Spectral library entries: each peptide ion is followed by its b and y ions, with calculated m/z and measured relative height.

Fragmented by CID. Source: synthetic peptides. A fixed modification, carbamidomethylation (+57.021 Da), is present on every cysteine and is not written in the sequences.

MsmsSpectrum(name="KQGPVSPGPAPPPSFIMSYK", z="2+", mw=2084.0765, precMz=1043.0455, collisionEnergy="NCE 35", ms2=[(314.182,2.8,"b3+"),(397.208,8.5,"y3+"),(411.235,5.6,"b4+"),(460.253,1.4,"b10++"),(508.780,15.5,"b11++"),(510.303,8.5,"b5+"),(528.249,12.7,"y4+"),(583.799,7.0,"y10++"),(597.336,19.7,"b6+"),(605.833,4.2,"b13++"),(619.318,1.4,"y11++"),(641.333,26.8,"y5+"),(649.349,4.2,"b14++"),(667.844,5.6,"y12++"),(694.388,12.7,"b7+"),(722.883,2.8,"b15++"),(744.881,16.9,"y14++"),(751.410,7.0,"b8+"),(779.425,7.0,"b16++"),(788.401,19.7,"y6+"),(837.932,7.0,"y16++"),(848.462,11.3,"b9+"),(875.433,4.2,"y7+"),(886.458,5.6,"y17++"),(914.969,26.8,"y18++"),(919.500,71.8,"b10+"),(969.993,33.8,"b19++"),(972.486,15.5,"y8+"),(978.998,56.3,"y19++"),(1016.552,12.7,"b11+"),(1069.539,16.9,"y9+"),(1113.605,11.3,"b12+"),(1166.591,100.0,"y10+"),(1210.658,9.9,"b13+"),(1237.629,11.3,"y11+"),(1297.690,7.0,"b14+"),(1334.681,25.3,"y12+"),(1391.703,9.9,"y13+"),(1444.758,15.5,"b15+"),(1488.755,74.7,"y14+"),(1557.842,11.3,"b16+"),(1575.788,22.5,"y15+"),(1688.883,8.5,"b17+"),(1771.909,4.2,"y17+"),(1775.915,5.6,"b18+"),(1828.930,1.4,"y18+")])

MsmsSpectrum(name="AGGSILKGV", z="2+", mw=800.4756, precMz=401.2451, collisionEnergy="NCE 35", ms2=[(118.086,3.0,"y1+"),(129.066,22.0,"b2+"),(175.108,23.0,"y2+"),(186.087,8.0,"b3+"),(265.189,3.0,"y5++"),(273.119,21.0,"b4+"),(303.203,42.0,"y3+"),(308.705,2.0,"y6++"),(314.195,2.0,"b7++"),(337.216,18.0,"y7++"),(342.706,7.0,"b8++"),(365.727,7.0,"y8++"),(386.203,37.0,"b5+"),(416.287,100.0,"y4+"),(499.287,24.0,"b6+"),(529.371,55.0,"y5+"),(616.403,16.0,"y6+"),(627.382,33.0,"b7+"),(673.424,45.0,"y7+"),(684.404,21.0,"b8+"),(730.446,16.0,"y8+")])

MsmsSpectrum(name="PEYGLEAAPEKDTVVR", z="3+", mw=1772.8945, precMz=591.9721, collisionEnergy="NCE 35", ms2=[(227.103,10.0,"b2+"),(359.216,1.0,"y6++"),(390.166,4.0,"b3+"),(472.264,13.0,"y8++"),(474.303,7.0,"y4+"),(507.783,4.0,"y9++"),(543.301,6.0,"y10++"),(560.271,2.0,"b5+"),(607.822,6.0,"y11++"),(650.806,3.0,"b12++"),(664.364,4.0,"y12++"),(689.314,4.0,"b6+"),(692.875,21.0,"y13++"),(717.425,2.0,"y6+"),(760.351,3.0,"b7+"),(774.407,100.0,"y14++"),(831.388,5.0,"b8+"),(838.928,22.0,"y15++"),(846.468,1.0,"y7+"),(943.521,10.0,"y8+"),(1014.558,2.0,"y9+"),(1085.595,1.0,"y10+")])

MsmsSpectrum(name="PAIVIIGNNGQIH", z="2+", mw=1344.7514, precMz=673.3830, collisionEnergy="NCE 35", ms2=[(269.161,3.0,"y2+"),(282.181,18.0,"b3+"),(381.250,33.0,"b4+"),(397.219,3.0,"y3+"),(454.241,10.0,"y4+"),(483.262,2.0,"y9++"),(494.334,58.0,"b5+"),(532.796,1.0,"y10++"),(568.284,10.0,"y5+"),(589.338,4.0,"y11++"),(607.418,57.0,"b6+"),(664.439,15.0,"b7+"),(682.327,14.0,"y6+"),(739.348,100.0,"y7+"),(778.482,4.0,"b8+"),(852.432,80.0,"y8+"),(892.525,6.0,"b9+"),(949.547,3.0,"b10+"),(965.516,47.0,"y9+"),(1064.585,20.0,"y10+"),(1077.605,4.0,"b11+"),(1177.669,4.0,"y11+"),(1190.689,8.0,"b12+")])

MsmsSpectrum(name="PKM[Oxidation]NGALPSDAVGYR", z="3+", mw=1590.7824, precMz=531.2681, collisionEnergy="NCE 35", ms2=[(175.119,3.0,"y1+"),(226.155,2.0,"b2+"),(338.182,1.0,"y2+"),(364.692,9.0,"b7++"),(373.190,1.0,"b3+"),(395.204,11.0,"y3+"),(413.218,2.0,"b8++"),(432.714,100.0,"y8++"),(456.734,3.0,"b9++"),(487.233,3.0,"b4+"),(489.256,8.0,"y9++"),(494.272,11.0,"y4+"),(514.247,15.0,"b10++"),(524.775,1.0,"y10++"),(544.255,1.0,"b5+"),(549.766,3.0,"b11++"),(565.309,10.0,"y5+"),(599.300,7.0,"b12++"),(615.292,6.0,"b6+"),(627.811,2.0,"b13++"),(680.336,7.0,"y6+"),(683.825,3.0,"y13++"),(709.343,2.0,"b14++"),(728.376,41.0,"b7+"),(747.872,1.0,"y14++"),(767.368,7.0,"y7+"),(864.421,26.0,"y8+")])

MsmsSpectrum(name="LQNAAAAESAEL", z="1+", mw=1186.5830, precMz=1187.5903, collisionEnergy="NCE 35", ms2=[(498.267,2.0,"b5+"),(569.304,7.0,"b6+"),(619.293,2.0,"y6+"),(640.341,7.0,"b7+"),(690.330,6.0,"y7+"),(761.368,4.0,"y8+"),(769.384,25.0,"b8+"),(832.405,2.0,"y9+"),(856.416,18.0,"b9+"),(927.453,43.0,"b10+"),(946.448,7.0,"y10+"),(1056.496,100.0,"b11+")])

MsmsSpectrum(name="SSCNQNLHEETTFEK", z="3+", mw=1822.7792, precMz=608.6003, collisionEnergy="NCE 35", ms2=[(449.145,1.0,"b4+"),(510.735,15.0,"y8++"),(524.271,1.0,"y4+"),(567.277,10.0,"y9++"),(577.203,6.0,"b5+"),(600.241,3.0,"b10++"),(624.299,14.0,"y10++"),(625.319,3.0,"y5+"),(688.328,12.0,"y11++"),(745.350,65.0,"y12++"),(754.362,3.0,"y6+"),(804.331,2.0,"b7+"),(825.365,100.0,"y13++"),(839.344,1.0,"b14++"),(868.881,4.0,"y14++"),(883.404,5.0,"y7+"),(1020.463,2.0,"y8+")])

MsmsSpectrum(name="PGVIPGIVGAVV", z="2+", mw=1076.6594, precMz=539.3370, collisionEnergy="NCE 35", ms2=[(217.155,6.0,"y2+"),(254.150,12.0,"b3+"),(345.213,14.0,"y4+"),(367.234,74.0,"b4+"),(444.282,54.0,"y5+"),(464.287,4.0,"b5+"),(521.308,68.0,"b6+"),(557.366,4.0,"y6+"),(634.392,46.0,"b7+"),(711.440,100.0,"y8+"),(733.461,26.0,"b8+"),(790.482,6.0,"b9+"),(824.524,8.0,"y9+"),(861.519,22.0,"b10+"),(960.588,12.0,"b11+")])